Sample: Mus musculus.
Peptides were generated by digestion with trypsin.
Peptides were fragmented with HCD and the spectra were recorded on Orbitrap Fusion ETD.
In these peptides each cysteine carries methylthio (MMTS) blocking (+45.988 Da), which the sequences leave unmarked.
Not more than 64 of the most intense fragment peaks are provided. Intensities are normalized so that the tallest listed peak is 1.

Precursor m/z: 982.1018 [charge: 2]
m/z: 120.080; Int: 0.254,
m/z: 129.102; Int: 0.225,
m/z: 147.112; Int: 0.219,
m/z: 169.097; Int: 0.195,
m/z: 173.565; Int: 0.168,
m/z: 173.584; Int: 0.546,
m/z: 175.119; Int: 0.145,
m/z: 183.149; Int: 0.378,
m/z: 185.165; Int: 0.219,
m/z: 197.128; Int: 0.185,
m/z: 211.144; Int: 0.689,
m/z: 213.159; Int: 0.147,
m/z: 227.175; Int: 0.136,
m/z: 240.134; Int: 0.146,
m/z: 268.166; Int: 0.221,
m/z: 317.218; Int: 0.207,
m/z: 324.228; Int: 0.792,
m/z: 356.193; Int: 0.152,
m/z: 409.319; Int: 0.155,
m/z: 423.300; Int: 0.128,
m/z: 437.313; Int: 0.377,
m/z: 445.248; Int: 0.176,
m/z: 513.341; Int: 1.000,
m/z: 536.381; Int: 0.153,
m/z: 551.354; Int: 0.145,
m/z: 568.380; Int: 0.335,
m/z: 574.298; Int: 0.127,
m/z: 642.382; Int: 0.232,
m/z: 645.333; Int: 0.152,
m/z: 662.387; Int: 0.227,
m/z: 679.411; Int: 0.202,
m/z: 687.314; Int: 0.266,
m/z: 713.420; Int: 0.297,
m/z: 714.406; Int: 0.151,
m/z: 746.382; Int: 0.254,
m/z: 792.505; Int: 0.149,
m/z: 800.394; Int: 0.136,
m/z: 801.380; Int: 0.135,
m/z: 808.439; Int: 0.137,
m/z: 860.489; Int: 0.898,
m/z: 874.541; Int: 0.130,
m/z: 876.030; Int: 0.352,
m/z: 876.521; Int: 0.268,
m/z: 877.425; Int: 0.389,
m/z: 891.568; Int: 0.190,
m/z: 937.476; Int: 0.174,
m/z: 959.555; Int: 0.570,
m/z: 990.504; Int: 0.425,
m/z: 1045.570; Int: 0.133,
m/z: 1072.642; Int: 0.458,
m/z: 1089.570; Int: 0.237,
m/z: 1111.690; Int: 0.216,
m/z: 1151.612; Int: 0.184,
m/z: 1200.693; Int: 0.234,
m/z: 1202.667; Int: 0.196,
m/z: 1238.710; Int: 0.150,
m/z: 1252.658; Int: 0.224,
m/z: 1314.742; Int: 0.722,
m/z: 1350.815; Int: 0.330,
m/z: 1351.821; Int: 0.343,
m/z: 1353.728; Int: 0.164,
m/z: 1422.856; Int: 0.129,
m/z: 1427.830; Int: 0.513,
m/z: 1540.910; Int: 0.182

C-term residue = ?
Lysine, written K.

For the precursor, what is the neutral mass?
A neutral mass of 1962.189 Da follows from (m/z − 1.00728) × 2.

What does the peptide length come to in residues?
Length: 18 residues.

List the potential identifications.
LVPLLLNQLVFAEPVAVK, 99%

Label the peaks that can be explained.
120.08 -> Imm-F; 129.10 -> y1-H2O+; 147.11 -> y1+; 183.15 -> internal PL-CO; 185.17 -> a2+; 197.13 -> internal VP; 211.14 -> internal PL; 213.16 -> b2+; 227.18 -> internal LL; 268.17 -> internal PVA; 317.22 -> y3+; 324.23 -> internal PLL; 356.19 -> internal LNQ; 423.30 -> b4+; 437.31 -> internal PLLL; 513.34 -> y5+; 536.38 -> b5+; 551.35 -> internal PLLLN; 642.38 -> y6+; 679.41 -> internal PLLLNQ; 713.42 -> y7+; 860.49 -> y8+; 874.54 -> b8-NH3+; 876.03 -> y16++; 891.57 -> b8+; 959.56 -> y9+; 1072.64 -> y10+; 1200.69 -> y11+; 1314.74 -> y12+; 1427.83 -> y13+; 1540.91 -> y14+

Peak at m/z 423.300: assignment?
m/z 423.300 is due to b4+, that is, the first 4 residues (LVPL), charge 1+.